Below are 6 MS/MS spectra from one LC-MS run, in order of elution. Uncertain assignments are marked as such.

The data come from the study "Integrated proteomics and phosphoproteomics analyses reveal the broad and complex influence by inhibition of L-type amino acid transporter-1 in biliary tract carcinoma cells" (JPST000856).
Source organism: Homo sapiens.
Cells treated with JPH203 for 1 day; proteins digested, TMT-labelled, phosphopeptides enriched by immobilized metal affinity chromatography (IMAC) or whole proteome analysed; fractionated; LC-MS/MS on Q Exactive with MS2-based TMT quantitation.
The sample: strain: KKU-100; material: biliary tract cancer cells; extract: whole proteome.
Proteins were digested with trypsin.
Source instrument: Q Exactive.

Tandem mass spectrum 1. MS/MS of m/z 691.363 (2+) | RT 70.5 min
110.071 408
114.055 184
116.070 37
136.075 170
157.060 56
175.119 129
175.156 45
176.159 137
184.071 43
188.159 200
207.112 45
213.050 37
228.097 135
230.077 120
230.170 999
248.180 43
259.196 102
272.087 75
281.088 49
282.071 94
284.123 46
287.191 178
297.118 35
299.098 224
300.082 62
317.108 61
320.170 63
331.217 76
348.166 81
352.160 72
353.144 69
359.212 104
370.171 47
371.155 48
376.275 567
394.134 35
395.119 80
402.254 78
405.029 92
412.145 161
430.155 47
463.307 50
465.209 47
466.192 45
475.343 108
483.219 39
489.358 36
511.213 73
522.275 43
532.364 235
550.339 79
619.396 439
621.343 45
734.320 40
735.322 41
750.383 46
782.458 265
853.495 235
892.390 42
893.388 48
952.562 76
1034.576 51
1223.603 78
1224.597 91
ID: (tmt)-EYVESQLQ(deam)R, probability 25% / (tmt)-EYVESQ(deam)LQR, probability 10%
The doubt is over which residue is modified.
Interpreted peaks, assuming the first: 175.119 y1, 359.212 b1, 522.275 b2, 621.343 b3, 750.383 b4, 331.217 a1, 136.075 imm. Y, 230.170 cleaved tag

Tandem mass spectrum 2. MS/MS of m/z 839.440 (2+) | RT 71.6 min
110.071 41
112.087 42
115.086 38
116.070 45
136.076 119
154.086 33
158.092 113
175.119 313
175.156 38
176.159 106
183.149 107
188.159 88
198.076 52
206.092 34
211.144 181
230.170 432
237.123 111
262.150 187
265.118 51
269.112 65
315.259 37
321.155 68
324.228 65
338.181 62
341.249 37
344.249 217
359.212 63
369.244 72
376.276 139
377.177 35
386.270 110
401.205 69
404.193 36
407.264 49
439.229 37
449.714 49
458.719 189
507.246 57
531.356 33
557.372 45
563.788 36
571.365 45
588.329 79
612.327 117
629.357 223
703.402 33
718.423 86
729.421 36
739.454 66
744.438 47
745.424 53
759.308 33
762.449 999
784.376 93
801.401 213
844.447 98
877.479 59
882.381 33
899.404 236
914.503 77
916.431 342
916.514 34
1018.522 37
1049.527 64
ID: (tmt)-RQN(deam)GDDPLLTYR, probability 98%
PTMs: a TMT 6/10/11-plex tag on the N-terminus and deamidation on N3; Calculated monoisotopic mass: 1676.8685 Da; Order taken from the database: Q2-N3, G4-D5
Interpreted peaks: 175.119 y1, 338.181 y2, 439.229 y3, 762.449 y6, 877.479 y7, 1049.527 y9, 386.270 b1, 629.357 b3, 801.401 b5, 916.431 b6, 458.719 b6^2+, 507.246 b7^2+, 563.788 b8^2+, 158.092 y1-NH3, 321.155 y2-NH3, 744.438 y6-H2O, 745.424 y6-NH3, 612.327 b3-NH3, 784.376 b5-NH3, 899.404 b6-NH3, 449.714 b6-H2O^2+, 183.149 internal PL-CO, 211.144 internal PL, 237.123 internal TY-CO, 265.118 internal TY, 324.228 internal PLL, 112.087 imm. R-NH3, 136.076 imm. Y, 230.170 cleaved tag

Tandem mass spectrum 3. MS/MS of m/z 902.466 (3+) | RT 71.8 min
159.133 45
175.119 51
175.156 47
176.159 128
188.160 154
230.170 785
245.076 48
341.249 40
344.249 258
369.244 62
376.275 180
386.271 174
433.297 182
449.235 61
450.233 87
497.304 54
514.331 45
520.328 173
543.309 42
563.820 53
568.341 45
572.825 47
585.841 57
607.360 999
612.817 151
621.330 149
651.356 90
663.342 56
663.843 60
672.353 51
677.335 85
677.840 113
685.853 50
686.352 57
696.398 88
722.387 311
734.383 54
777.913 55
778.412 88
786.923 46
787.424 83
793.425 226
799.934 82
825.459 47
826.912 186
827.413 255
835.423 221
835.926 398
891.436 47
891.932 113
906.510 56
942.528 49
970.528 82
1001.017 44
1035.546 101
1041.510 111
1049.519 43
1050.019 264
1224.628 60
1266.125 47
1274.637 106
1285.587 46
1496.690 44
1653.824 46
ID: (tmt)-RQAQQERDELADEIAN(deam)SSGK(tmt) via the M+1 peak, probability 90%
PTMs: a TMT 6/10/11-plex tag on the N-terminus, deamidation on N16 and a TMT 6/10/11-plex tag on K20; Calculated monoisotopic mass: 2703.3829 Da; Order taken from the database: A3-E6, L10-A11
Interpreted peaks: 376.275 y1, 433.297 y2, 520.328 y3, 607.360 y4, 722.387 y5, 793.425 y6, 906.510 y7, 1035.546 y8, 386.271 b1, 514.331 b2, 970.528 b6, 563.820 b7^2+, 621.330 b8^2+, 685.853 b9^2+, 777.913 b11^2+, 835.423 b12^2+, 1049.519 b16^2+, 497.304 b2-NH3, 568.341 b3-NH3, 696.398 b4-NH3, 1224.628 b8-NH3, 612.817 b8-NH3^2+, 677.335 b9-NH3^2+, 826.912 b12-NH3^2+, 891.436 b13-NH3^2+, 942.528 a6, 245.076 internal DE, 230.170 cleaved tag, 677.840 b9-NH3^2+ M+1, 686.352 b9^2+ M+1, 778.412 b11^2+ M+1, 827.413 b12-NH3^2+ M+1, 835.926 b12^2+ M+1, 891.932 b13-NH3^2+ M+1, 1050.019 b16^2+ M+1

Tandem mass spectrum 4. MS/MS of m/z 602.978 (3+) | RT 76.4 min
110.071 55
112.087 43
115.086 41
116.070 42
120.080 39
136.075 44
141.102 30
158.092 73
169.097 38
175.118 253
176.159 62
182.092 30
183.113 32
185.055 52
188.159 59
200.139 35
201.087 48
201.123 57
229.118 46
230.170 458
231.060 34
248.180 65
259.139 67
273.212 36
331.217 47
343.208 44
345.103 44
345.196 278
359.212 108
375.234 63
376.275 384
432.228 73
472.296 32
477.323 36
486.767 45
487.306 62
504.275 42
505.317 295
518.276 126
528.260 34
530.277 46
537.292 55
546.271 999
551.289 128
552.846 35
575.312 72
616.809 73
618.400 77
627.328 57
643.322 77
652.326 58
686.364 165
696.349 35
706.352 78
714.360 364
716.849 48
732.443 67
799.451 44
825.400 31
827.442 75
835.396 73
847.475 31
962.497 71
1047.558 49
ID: (tmt)-ERESLQQ(deam)MAEVTR, probability 95%
PTMs: a TMT 6/10/11-plex tag on the N-terminus and deamidation on Q7; Calculated monoisotopic mass: 1805.9145 Da; Order taken from the database: R2-Q6, V11-T12
Interpreted peaks: 175.118 y1, 375.234 y3, 504.275 y4, 575.312 y5, 706.352 y6, 835.396 y7, 359.212 b1, 486.767 b6^2+, 551.289 b7^2+, 616.809 b8^2+, 652.326 b9^2+, 716.849 b10^2+, 158.092 y1-NH3, 259.139 y2-NH3, 627.328 b3-NH3, 714.360 b4-NH3, 827.442 b5-NH3, 643.322 b9-H2O^2+, 331.217 a1, 112.087 imm. R-NH3, 230.170 cleaved tag

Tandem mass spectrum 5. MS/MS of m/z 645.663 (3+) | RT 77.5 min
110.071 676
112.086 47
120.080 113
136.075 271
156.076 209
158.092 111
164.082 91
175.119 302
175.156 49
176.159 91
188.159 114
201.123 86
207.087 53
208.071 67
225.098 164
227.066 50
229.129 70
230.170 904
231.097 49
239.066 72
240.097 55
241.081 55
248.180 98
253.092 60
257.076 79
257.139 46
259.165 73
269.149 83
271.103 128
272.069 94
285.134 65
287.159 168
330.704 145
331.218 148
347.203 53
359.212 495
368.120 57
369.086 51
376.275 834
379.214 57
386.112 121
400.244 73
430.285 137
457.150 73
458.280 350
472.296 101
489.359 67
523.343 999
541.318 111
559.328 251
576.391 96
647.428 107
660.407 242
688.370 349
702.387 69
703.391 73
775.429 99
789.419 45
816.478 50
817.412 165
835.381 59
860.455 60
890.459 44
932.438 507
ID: (tmt)-EVTEEDLN(deam)N(deam)HFK(tmt), probability 99%
PTMs: a TMT 6/10/11-plex tag on the N-terminus, deamidation on N8, deamidation on N9 and a TMT 6/10/11-plex tag on K12; Calculated monoisotopic mass: 1933.9675 Da; Order taken from the database: none
Interpreted peaks: 376.275 y1, 523.343 y2, 660.407 y3, 330.704 y3^2+, 775.429 y4, 890.459 y5, 359.212 b1, 458.280 b2, 559.328 b3, 688.370 b4, 817.412 b5, 932.438 b6, 541.318 b3-H2O, 331.218 a1, 430.285 a2, 789.419 a5, 201.123 internal VT, 225.098 internal N(deam)H-CO, 231.097 internal TE, 253.092 internal N(deam)H, 257.139 internal HF-CO, 285.134 internal HF, 368.120 internal N(deam)N(deam)H, 110.071 imm. H, 120.080 imm. F, 230.170 cleaved tag

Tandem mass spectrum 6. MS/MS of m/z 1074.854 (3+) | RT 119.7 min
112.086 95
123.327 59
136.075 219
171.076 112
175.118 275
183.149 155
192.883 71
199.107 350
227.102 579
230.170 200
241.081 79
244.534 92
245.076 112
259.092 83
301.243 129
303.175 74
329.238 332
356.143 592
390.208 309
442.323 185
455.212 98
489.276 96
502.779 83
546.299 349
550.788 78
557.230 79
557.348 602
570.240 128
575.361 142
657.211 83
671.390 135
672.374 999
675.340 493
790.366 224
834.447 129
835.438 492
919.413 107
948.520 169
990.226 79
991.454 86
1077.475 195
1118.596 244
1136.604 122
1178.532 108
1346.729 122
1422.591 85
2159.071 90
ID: (tmt)-VLDN(deam)YLTSPLPEEVDETSAEDEGVSQR, probability 98%
PTMs: a TMT 6/10/11-plex tag on the N-terminus and deamidation on N4; Calculated monoisotopic mass: 3221.5302 Da; Order taken from the database: T7-S8, P9-L10, P11-V14, D15-E16, S18-A19
Interpreted peaks: 175.118 y1, 303.175 y2, 390.208 y3, 489.276 y4, 546.299 y5, 675.340 y6, 790.366 y7, 919.413 y8, 1077.475 y10, 1178.532 y11, 1422.591 y13, 329.238 b1, 442.323 b2, 557.348 b3, 672.374 b4, 835.438 b5, 948.520 b6, 1136.604 b8, 1346.729 b10, 1118.596 b8-H2O, 301.243 a1, 199.107 internal PE-CO, 227.102 internal PE, 241.081 internal EE-H2O, 245.076 internal DE, 259.092 internal EE, 356.143 internal PEE, 455.212 internal PEEV, 570.240 internal PEEVD, 112.086 imm. R-NH3, 136.075 imm. Y, 230.170 cleaved tag